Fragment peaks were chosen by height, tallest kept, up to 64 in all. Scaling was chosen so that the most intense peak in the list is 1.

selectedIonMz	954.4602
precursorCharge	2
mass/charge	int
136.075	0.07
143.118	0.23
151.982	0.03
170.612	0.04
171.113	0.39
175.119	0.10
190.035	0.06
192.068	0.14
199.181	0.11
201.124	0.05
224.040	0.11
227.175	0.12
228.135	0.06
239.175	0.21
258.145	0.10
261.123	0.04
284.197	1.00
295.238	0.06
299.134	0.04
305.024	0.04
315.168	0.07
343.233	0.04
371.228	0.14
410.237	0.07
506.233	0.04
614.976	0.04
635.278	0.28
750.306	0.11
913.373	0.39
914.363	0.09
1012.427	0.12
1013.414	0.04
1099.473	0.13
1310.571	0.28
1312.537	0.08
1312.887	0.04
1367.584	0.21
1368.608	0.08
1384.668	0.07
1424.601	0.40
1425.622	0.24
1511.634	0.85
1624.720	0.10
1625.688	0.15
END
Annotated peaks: 136.075 (imm. Y) | 143.118 (a2) | 171.113 (b2) | 175.119 (y1) | 199.181 (int. II-CO) | 201.124 (int. LS) | 227.175 (int. II) | 258.145 (int. LSG) | 284.197 (b3) | 299.134 (int. PNS) | 315.168 (int. LSGG) | 371.228 (int. ILSG) | 506.233 (y4) | 635.278 (y5) | 750.306 (y6) | 913.373 (y7) | 1012.427 (y8) | 1099.473 (y9) | 1310.571 (y11) | 1367.584 (y12) | 1384.668 (b14-H2O) | 1424.601 (y13) | 1511.634 (y14) | 1624.720 (y15)
Putative peptide: GIILSGGPNSVYDEN[-17.0265]SFR
How sure: 0.70
Lower-ranked matches: something unlisted, 0.30
Neutral mass: 1906.906 Da

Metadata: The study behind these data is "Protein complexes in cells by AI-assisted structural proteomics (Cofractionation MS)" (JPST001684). The sample originates from Bacillus subtilis subsp. subtilis str. 168. The sample: strain: 168. Peptides were generated by digestion with trypsin. Acquired on Q Exactive.